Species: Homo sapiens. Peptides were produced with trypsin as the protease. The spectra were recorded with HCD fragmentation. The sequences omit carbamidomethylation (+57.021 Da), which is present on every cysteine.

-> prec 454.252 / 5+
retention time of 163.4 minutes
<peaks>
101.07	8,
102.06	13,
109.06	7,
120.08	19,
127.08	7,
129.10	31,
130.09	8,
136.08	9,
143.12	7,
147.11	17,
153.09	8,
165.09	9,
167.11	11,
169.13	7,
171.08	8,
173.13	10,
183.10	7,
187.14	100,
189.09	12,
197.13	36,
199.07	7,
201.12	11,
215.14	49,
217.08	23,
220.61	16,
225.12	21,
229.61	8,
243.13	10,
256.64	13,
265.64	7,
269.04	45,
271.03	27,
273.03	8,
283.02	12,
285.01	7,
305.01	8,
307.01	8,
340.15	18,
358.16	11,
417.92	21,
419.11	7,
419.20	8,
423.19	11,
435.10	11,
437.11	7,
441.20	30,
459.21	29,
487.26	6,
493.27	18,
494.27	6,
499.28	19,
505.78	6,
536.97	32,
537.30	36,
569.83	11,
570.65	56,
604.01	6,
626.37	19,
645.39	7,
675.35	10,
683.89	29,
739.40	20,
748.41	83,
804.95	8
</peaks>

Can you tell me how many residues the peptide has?
19 residues long.

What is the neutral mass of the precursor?
Evaluating 5 × (m/z − 1.00728) gives 2266.224 Da.

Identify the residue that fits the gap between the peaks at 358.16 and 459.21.
The residue matching the gap of 101.05 is threonine (T), residue mass 101.05.

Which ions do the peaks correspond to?
101.07: Q immonium; 102.06: a1; 129.10: y1-H2O; 130.09: y1-NH3; 147.11: y1; 173.13: internal-TV-CO; 189.09: internal-DT-CO; 199.07: internal-DT-H2O; 201.12: internal-TV; 215.14: a2; 217.08: internal-DT; 225.12: b2-H2O; 243.13: b2; 340.15: b3-H2O; 358.16: b3; 417.92: y10(3+); 441.20: b4-H2O; 459.21: b4; 499.28: y12(3+); 505.78: y8(2+); 536.97: y13(3+); 537.30: y13(3+) 13C; 569.83: y9(2+); 570.65: y14(3+); 626.37: y10(2+); 645.39: y5; 683.89: y11(2+); 739.40: y12-H2O(2+); 748.41: y12(2+); 804.95: y13(2+)

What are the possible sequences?
ELDTVTLEDIKEHVKQLEK
Confidence: 99%

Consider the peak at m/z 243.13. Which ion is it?
The peak at m/z 243.13 is the ion b2, which here means the first 2 residues (EL), charge 1+.

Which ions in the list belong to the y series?
y1, y5, y8, y9, y10, y11, y12, y13 and y14.

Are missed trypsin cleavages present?
The enzyme failed to cut after K11 and K15, giving a count of 2.